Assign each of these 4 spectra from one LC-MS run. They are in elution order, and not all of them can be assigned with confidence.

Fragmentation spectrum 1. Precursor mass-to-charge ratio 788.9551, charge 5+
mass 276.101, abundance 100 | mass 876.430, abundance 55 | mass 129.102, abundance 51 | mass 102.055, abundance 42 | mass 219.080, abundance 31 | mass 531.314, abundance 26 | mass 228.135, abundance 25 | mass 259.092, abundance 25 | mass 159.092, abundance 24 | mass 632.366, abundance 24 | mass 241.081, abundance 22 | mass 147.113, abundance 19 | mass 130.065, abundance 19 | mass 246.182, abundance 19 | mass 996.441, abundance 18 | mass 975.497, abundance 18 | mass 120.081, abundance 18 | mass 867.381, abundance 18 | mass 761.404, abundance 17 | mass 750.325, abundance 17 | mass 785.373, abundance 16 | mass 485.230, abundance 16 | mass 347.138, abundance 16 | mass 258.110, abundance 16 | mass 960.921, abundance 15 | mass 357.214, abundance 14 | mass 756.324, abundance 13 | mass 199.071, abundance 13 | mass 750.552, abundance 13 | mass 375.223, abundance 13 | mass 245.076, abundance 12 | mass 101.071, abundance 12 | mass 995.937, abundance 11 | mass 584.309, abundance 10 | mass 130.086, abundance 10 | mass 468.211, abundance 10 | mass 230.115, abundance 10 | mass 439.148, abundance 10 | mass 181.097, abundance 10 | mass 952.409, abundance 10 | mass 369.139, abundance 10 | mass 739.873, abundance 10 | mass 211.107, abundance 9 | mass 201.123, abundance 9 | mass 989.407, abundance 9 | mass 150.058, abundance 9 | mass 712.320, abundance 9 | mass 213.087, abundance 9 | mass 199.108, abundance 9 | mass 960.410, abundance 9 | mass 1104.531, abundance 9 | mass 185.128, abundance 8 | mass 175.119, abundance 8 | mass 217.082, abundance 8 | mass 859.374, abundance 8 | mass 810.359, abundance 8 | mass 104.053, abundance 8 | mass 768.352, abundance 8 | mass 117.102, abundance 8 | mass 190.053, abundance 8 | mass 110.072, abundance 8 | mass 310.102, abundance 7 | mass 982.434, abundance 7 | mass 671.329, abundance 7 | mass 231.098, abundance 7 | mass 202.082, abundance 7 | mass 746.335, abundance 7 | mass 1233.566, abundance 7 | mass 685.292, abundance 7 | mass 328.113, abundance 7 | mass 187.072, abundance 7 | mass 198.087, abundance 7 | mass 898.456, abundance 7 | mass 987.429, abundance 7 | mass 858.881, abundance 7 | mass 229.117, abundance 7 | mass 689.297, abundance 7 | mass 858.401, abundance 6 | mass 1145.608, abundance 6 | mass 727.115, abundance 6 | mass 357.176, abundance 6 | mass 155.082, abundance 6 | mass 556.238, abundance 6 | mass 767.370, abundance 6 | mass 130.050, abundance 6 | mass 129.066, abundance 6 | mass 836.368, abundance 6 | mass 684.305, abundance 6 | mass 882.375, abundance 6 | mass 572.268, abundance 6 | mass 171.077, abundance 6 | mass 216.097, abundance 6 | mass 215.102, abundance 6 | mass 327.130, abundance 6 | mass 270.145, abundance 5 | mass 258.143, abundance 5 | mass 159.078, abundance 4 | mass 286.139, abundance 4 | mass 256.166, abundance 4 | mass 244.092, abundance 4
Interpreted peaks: {"Imm-Q": 101.071, "Imm-E": 102.055, "y(1)-H2O": 129.102, "y(1)-NH3": 130.086, "y(1)": 147.113, "b(2)-NH3": 211.107, "b(2)": 228.135, "y(2)": 246.182, "internal GEA": 258.110, "internal AVS": 258.143, "internal GVE": 286.139, "internal VQE": 357.176, "y(3)-H2O": 357.214, "y(3)": 375.223, "b(5)-NH3": 468.211, "b(5)": 485.230, "y(5)": 531.314, "b(6)": 584.309, "y(6)": 632.366, "b(7)": 671.329, "y(13)++": 746.335, "y(7)": 761.404, "b(8)-H2O": 767.370, "b(8)-NH3": 768.352, "b(8)": 785.373, "y(8)": 876.430, "b(9)": 898.456, "y(9)": 975.497, "y(10)": 1104.531, "y(11)": 1233.566}
Peptide: VQGEAVSNIQENTQT(+79.97)PTVQEESEEEEVDETGVEVK
Chance of being right: 60%
Competing matches: VQGEAVSNIQENT(+79.97)QTPTVQEESEEEEVDETGVEVK - 15%; VQGEAVSNIQENTQTPTVQEES(+79.97)EEEEVDETGVEVK - 10%; VQGEAVSNIQENTQTPT(+79.97)VQEESEEEEVDETGVEVK - 10%
Species: Homo sapiens
Measured neutral mass: 3939.739 Da

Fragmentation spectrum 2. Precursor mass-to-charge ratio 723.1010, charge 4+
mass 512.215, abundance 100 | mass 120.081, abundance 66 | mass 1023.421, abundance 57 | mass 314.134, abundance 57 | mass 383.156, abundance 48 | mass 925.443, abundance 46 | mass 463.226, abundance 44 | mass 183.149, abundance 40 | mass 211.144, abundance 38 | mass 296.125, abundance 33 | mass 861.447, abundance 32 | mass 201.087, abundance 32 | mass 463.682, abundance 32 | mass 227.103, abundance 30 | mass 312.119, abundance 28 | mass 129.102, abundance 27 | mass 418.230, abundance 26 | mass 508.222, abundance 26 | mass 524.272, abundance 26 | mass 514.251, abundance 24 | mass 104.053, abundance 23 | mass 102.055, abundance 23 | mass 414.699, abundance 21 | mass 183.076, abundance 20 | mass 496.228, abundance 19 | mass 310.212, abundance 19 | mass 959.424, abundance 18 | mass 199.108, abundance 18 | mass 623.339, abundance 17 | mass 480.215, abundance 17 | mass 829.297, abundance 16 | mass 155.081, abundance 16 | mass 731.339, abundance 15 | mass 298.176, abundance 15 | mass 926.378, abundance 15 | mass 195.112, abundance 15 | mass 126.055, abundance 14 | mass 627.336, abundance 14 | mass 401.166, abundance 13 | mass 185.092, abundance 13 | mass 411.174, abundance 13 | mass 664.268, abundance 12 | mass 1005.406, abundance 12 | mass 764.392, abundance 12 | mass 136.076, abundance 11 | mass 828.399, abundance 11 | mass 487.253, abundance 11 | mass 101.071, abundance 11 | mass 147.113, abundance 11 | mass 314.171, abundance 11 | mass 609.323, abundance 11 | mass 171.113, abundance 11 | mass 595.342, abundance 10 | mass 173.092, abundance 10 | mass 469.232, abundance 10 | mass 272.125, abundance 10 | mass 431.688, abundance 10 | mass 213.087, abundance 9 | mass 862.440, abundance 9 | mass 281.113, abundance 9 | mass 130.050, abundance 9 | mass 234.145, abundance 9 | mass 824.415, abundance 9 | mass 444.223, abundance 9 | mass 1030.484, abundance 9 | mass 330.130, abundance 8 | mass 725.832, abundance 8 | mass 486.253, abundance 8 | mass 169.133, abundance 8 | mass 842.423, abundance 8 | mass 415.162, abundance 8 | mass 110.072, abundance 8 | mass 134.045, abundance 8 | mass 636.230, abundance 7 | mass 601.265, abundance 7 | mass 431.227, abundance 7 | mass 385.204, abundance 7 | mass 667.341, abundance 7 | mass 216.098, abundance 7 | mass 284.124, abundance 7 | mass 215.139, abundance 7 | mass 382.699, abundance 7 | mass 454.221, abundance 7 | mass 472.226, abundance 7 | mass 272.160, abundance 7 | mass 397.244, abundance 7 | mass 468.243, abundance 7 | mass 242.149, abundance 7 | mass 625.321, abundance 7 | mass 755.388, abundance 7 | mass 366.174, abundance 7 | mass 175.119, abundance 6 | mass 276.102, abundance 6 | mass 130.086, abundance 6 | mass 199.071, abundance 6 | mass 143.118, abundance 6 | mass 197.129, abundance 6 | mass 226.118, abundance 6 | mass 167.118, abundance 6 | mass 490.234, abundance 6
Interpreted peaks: {"Imm-Q": 101.071, "a(1)": 102.055, "Imm-M": 104.053, "y(1)-H2O": 129.102, "y(1)-NH3": 130.086, "internal GL-CO": 143.118, "y(1)": 147.113, "internal PP-CO": 167.118, "internal VP-CO": 169.133, "internal GL": 171.113, "a(2)": 173.092, "b(2)-H2O": 183.076, "internal PI-CO": 183.149, "internal SP": 185.092, "internal PP": 195.112, "internal VP": 197.129, "internal TP": 199.108, "b(2)": 201.087, "internal PI": 211.144, "internal LT": 215.139, "internal QS": 216.098, "internal PE": 227.103, "y(2)": 234.145, "internal LQ": 242.149, "internal AEA": 272.125, "internal GLT": 272.160, "internal SMG": 276.102, "internal PES-H2O": 296.125, "internal SPI": 298.176, "internal PIV": 310.212, "b(3)-H2O": 312.119, "internal PES": 314.134, "internal EAL": 314.171, "b(3)": 330.130, "y(7)-H3PO4++": 366.174, "b(4)-H2O": 383.156, "internal SPIV": 397.244, "b(4)": 401.166, "y(8)-H3PO4++": 414.699, "y(7)++": 415.162, "y(4)": 418.230, "y(9)-H3PO4++": 463.226, "y(9)-CH4SO++": 480.215, "a(5)": 486.253, "y(5)-H3PO4": 487.253, "y(9)++": 512.215, "b(5)": 514.251, "internal PESPI": 524.272, "b(6)-H2O": 609.323, "internal PESPIV": 623.339, "b(6)": 627.336, "y(7)-H3PO4": 731.339, "b(7)": 755.388, "b(8)-H2O": 824.415, "y(8)-H3PO4": 828.399, "b(8)": 842.423, "y(9)-H3PO4": 925.443, "y(9)-CH4SO": 959.424, "y(9)-H2O": 1005.406, "y(9)": 1023.421, "b(10)": 1030.484}
Peptide: EAEALLQSMGLTPESPIVPPPM(+15.99)S(+79.97)PSSK
Chance of being right: 99%
Competing matches: n/a
Precursor error: +5.5 ppm
Share of listed intensity explained: 71%
Species: Homo sapiens
Measured neutral mass: 2888.375 Da

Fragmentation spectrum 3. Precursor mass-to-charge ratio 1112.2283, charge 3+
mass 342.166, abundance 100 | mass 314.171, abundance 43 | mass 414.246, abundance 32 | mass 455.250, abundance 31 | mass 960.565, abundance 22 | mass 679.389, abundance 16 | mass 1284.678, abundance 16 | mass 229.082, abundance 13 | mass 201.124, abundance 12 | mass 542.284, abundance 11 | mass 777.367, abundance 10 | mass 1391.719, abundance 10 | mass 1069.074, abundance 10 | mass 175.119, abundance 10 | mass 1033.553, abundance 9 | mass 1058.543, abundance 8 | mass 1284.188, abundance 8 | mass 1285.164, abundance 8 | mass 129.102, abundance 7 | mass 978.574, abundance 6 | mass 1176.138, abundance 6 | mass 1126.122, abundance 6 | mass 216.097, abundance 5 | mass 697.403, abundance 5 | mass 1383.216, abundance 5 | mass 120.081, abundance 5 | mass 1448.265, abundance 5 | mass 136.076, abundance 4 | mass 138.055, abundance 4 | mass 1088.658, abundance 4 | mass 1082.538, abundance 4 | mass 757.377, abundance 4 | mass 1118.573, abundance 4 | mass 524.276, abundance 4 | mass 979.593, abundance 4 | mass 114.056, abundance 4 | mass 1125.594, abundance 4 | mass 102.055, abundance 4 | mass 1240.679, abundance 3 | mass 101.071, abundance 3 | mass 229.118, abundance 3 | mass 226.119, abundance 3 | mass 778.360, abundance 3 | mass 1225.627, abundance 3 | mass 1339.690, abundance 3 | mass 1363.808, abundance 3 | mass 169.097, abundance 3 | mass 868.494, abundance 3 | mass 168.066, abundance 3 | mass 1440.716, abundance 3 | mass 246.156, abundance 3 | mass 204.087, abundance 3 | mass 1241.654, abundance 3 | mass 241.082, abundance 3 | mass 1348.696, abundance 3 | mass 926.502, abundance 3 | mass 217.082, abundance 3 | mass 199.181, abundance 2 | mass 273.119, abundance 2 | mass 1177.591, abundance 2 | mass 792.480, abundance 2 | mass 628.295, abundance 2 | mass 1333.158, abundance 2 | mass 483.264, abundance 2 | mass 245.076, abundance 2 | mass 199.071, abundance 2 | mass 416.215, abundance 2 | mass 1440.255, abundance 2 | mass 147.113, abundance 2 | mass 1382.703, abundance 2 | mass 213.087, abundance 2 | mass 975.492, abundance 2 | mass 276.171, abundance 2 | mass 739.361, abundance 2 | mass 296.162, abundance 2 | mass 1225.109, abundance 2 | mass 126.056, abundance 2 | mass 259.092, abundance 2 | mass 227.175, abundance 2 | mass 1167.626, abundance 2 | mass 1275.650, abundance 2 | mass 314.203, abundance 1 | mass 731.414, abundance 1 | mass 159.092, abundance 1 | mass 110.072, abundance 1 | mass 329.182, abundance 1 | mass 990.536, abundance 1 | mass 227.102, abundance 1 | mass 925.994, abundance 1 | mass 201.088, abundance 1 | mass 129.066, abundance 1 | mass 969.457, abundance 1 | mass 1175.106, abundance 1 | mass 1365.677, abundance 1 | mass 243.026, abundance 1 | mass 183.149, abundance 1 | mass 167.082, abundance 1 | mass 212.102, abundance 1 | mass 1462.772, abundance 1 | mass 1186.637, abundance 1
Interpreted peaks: {"Imm-Q": 101.071, "Imm-E": 102.055, "b(1)": 114.056, "Imm-F": 120.081, "internal PA": 169.097, "y(1)": 175.119, "internal SE-H2O": 199.071, "internal IL-CO": 199.181, "a(2)": 201.088, "internal LS": 201.124, "internal SQ": 216.097, "internal SE": 217.082, "internal IL": 227.175, "b(2)": 229.082, "internal DI": 229.118, "y(2)": 246.156, "internal FK": 276.171, "a(3)": 314.171, "internal LSQ": 329.182, "b(3)": 342.166, "y(4)": 414.246, "internal LSQS": 416.215, "b(4)": 455.250, "y(5)-H3PO4": 483.264, "b(5)-H2O": 524.276, "b(5)": 542.284, "y(7)-H3PO4": 679.389, "y(13)++": 731.414, "b(7)-H2O": 739.361, "b(7)": 757.377, "y(7)": 777.367, "y(8)-H3PO4": 792.480, "y(17)-H3PO4++": 868.494, "y(10)-H3PO4": 960.565, "b(9)-H2O": 969.457, "y(20)-H3PO4++": 1033.553, "y(10)": 1058.543, "y(21)-H3PO4++": 1069.074, "y(20)++": 1082.538, "y(11)-H3PO4": 1088.658, "y(23)-H3PO4++": 1176.138, "y(11)": 1186.637, "y(24)-H3PO4++": 1240.679, "y(25)-H3PO4++": 1284.188, "y(25)++": 1333.158, "y(13)-H3PO4": 1363.808, "y(27)-H3PO4++": 1391.719, "y(27)++": 1440.716, "y(28)-H3PO4++": 1448.265}
Peptide: (+42.01)-ADILSQSETLASQDLSGDFKKPALPVS(+79.97)PAAR
Chance of being right: 99%
Competing matches: n/a
Precursor error: +4.1 ppm
Share of listed intensity explained: 75%
Species: Homo sapiens
Measured neutral mass: 3333.663 Da

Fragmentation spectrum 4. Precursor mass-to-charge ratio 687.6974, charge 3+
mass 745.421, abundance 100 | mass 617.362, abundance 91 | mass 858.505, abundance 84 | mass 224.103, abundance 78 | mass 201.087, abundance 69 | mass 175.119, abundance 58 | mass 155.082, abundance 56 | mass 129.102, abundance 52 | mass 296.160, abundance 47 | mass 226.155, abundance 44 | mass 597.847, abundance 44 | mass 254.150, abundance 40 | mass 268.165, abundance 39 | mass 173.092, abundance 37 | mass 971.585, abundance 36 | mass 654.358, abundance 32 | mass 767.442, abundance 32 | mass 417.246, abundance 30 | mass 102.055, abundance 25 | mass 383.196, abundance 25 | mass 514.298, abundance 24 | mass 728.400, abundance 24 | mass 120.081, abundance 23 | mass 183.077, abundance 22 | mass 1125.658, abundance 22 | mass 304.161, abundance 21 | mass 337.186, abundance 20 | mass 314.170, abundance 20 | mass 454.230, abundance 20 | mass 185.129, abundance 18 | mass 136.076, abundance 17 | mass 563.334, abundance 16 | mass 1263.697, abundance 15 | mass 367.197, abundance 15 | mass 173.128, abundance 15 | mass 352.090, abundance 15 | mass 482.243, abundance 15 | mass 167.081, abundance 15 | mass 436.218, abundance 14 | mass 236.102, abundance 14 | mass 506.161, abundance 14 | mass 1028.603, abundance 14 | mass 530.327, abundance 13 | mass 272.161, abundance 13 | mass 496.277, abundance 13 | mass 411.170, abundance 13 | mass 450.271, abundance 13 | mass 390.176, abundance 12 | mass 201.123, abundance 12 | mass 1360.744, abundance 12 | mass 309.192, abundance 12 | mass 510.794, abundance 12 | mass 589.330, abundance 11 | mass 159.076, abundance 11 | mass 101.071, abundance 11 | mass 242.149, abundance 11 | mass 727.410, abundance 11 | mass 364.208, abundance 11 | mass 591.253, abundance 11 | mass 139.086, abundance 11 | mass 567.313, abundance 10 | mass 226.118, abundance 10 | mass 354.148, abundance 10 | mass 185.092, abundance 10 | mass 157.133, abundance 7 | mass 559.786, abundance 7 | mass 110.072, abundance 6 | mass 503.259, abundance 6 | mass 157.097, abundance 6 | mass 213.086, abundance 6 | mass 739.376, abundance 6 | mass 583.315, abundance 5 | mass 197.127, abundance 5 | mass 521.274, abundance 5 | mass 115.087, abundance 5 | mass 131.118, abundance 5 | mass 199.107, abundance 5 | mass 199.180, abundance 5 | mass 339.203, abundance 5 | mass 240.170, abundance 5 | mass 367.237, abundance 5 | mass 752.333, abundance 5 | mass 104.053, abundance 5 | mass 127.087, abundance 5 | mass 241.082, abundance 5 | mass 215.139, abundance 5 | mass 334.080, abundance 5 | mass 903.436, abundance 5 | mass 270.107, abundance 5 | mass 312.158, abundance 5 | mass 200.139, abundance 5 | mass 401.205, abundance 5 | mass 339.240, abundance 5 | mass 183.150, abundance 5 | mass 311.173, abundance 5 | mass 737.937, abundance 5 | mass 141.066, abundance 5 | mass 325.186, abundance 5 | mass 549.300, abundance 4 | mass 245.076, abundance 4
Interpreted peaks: {"Imm-Q": 101.071, "a(1)": 102.055, "internal PG-CO": 127.087, "internal AS-H2O": 141.066, "internal PG": 155.082, "internal PS-CO": 157.097, "internal AL-CO": 157.133, "internal AS": 159.076, "internal PS-H2O": 167.081, "a(2)": 173.092, "internal SL-CO": 173.128, "y(1)": 175.119, "b(2)-H2O": 183.077, "internal PS": 185.092, "internal AL": 185.129, "b(2)": 201.087, "internal SL": 201.123, "internal LQ": 242.149, "internal LAS-H2O": 254.150, "internal PGL": 268.165, "internal LAS": 272.161, "b(3)-H2O": 296.160, "y(2)": 304.161, "b(3)": 314.170, "internal PSS(+79.97)-H2O": 334.080, "internal PSS(+79.97)": 352.090, "y(6)-H2O++": 364.208, "b(4)-H2O": 367.197, "y(3)": 417.246, "b(5)-H2O": 454.230, "internal PSS(+79.97)PG": 506.161, "y(4)": 530.327, "y(10)++": 563.334, "b(6)-H2O": 567.313, "y(11)-H3PO4++": 597.847, "y(5)": 617.362, "y(6)-H2O": 727.410, "y(6)-NH3": 728.400, "y(6)": 745.421, "y(7)": 858.505, "y(8)": 971.585, "y(9)": 1028.603, "y(10)": 1125.658}
Peptide: EALASLPSS(+79.97)PGLLQSLLER
Chance of being right: 80%
Competing matches: n/a
Measured neutral mass: 2060.070 Da

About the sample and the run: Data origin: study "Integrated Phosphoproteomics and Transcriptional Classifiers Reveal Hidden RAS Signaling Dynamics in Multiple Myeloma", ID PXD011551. organism=Homo sapiens. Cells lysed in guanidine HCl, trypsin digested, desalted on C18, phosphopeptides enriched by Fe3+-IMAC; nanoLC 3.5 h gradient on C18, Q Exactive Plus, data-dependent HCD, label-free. Experimental condition: health: multiple myeloma; strain: AMO-1; extract: phosphopeptide enrichment (Fe3+-IMAC). Proteolysis was carried out with trypsin. Instrument: Q Exactive Plus; fragmentation: HCD.